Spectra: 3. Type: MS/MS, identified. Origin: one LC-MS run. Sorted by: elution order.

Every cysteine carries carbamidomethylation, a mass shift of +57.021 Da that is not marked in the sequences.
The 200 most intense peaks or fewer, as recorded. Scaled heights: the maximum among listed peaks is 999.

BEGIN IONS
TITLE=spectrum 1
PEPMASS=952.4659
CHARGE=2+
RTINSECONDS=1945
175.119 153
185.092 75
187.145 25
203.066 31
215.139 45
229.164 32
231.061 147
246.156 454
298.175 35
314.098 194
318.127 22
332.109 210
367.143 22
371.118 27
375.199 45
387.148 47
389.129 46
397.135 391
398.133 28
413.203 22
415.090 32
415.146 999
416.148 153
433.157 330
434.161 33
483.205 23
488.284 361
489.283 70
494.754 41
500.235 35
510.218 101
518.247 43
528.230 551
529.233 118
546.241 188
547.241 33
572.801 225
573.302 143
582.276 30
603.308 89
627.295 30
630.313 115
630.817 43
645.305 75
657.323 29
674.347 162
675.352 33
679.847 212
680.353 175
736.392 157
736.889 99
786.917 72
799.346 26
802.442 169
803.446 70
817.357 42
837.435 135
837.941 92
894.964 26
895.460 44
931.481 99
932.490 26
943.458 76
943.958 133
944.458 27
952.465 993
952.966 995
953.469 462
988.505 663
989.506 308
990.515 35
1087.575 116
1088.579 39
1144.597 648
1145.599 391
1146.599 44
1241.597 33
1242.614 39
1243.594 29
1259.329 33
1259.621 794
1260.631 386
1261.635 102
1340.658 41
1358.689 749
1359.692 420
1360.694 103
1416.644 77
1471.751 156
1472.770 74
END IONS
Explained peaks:
175.119  y1 +R
246.156  y2 +A
375.199  y3 +E
488.284  y4 +I
603.308  y5 +D
674.347  y6 +A
802.442  y7 +K
931.481  y8 +E
988.505  y9 +G
494.754  y9²⁺
1087.575  y10 +V
1144.597  y11 +G
572.801  y11²⁺
1259.621  y12 +D
630.313  y12²⁺
1358.689  y13 +V
679.847  y13²⁺
736.392  y14²⁺ +I
786.917  y15²⁺ +T
837.435  y16²⁺ +T
231.061  b2 +DD
332.109  b3 +T
433.157  b4 +T
546.241  b5 +I
645.305  b6 +V
817.357  b8 +DG
1416.644  b14
657.323  y6-NH3
314.098  b3-H2O
415.146  b4-H2O
528.230  b5-H2O
627.295  b6-H2O
799.346  b8-H2O
203.066  a2
518.247  a5
943.458  parent-H2O²⁺
943.958  parent-NH3²⁺
952.465  parent²⁺
187.145  int TI-CO
215.139  int TI
318.127  int DTT
416.148  b4-H2O M+1
434.161  b4 M+1
489.283  y4 M+1
529.233  b5-H2O M+1
547.241  b5 M+1
573.302  y11²⁺ M+1
630.817  y12²⁺ M+1
675.352  y6 M+1
680.353  y13²⁺ M+1
736.889  y14²⁺ M+1
803.446  y7 M+1
837.941  y16²⁺ M+1
932.490  y8 M+1
944.458  parent-NH3²⁺ M+1
952.966  parent²⁺ M+1
953.469  parent²⁺ M+2
989.506  y9 M+1
990.515  y9 M+2
1088.579  y10 M+1
1145.599  y11 M+1
1146.599  y11 M+2
1260.631  y12 M+1
1261.635  y12 M+2
1359.692  y13 M+1
1360.694  y13 M+2
Candidate sequences: {"DDTTIVDGVGEKADIEAR": "confident"}
Elemental formula: C78H130N22O33; Source protein: Chaperonin GroEL (groEL, B8H163); Position in protein: 328-345; Protein's organism: Caulobacter vibrioides

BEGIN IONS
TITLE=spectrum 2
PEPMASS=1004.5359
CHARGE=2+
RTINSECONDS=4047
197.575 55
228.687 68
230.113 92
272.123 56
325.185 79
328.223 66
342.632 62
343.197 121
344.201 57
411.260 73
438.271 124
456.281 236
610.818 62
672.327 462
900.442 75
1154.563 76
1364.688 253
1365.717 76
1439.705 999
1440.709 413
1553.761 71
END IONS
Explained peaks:
672.327  y6
900.442  y8 +LD
1439.705  y13
230.113  b2 +QT
343.197  b3 +L
456.281  b4 +L
325.185  b3-H2O
438.271  b4-H2O
272.123  int AEA
328.223  int TLL
344.201  b3 M+1
1440.709  y13 M+1
Candidate sequences: {"QTLLLPEVVDLDPAEAER": "fairly confident"}
Elemental formula: C88H146N22O31; Source protein: DNA mismatch repair protein MutL (mutL, B8H173); Position in protein: 497-514; Protein's organism: Caulobacter vibrioides

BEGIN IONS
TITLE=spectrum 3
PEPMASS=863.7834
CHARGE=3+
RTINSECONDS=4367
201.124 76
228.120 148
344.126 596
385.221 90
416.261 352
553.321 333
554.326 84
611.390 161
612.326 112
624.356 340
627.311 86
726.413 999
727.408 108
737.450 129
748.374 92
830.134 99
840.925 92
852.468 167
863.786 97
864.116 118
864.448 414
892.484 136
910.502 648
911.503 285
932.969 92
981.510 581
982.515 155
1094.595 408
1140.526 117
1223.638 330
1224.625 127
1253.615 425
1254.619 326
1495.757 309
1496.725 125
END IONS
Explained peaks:
416.261  y4
553.321  y5 +H
624.356  y6 +A
737.450  y7 +I
852.468  y8 +D
981.510  y9 +E
1094.595  y10 +I
1223.638  y11 +E
612.326  y11²⁺
385.221  b3 +RLD
611.390  b5 +LL
726.413  b6 +D
910.502  b8 +PS
1253.615  b11 +PMD
627.311  b11²⁺
1495.757  b13 +IE
748.374  b13²⁺
892.484  b8-H2O
863.786  parent³⁺
344.126  int PMD
554.326  y5 M+1
864.116  parent³⁺ M+1
911.503  b8 M+1
982.515  y9 M+1
1254.619  b11 M+1
Candidate sequences: {"RLDLLDPSPMDIEIEDIAHGLAR": "confident"}
Elemental formula: C112H185N31O37S; Source protein: HD family metal-dependent phosphohydrolase (CCNA_03892, A0A0H3ICY6); Position in protein: 22-44; Protein's organism: Caulobacter vibrioides

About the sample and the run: Source organism: Caulobacter vibrioides. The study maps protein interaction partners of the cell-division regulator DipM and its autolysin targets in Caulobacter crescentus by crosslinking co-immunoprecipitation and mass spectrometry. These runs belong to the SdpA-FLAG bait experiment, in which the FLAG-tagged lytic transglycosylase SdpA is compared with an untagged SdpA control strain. Formaldehyde-crosslinked cells grown in M2G with xylose were lysed (French press, Triton X-100), anti-FLAG magnetic bead pull-down, on-bead trypsin digestion, C18 cleanup, LC-MS/MS on Q Exactive Plus. Sample conditions: strain: NA1000 derivative; material: cells; extract: anti-FLAG co-immunoprecipitation after formaldehyde crosslinking. The protease here was trypsin. Tandem mass spectra were obtained on Q Exactive Plus by means of HCD fragmentation.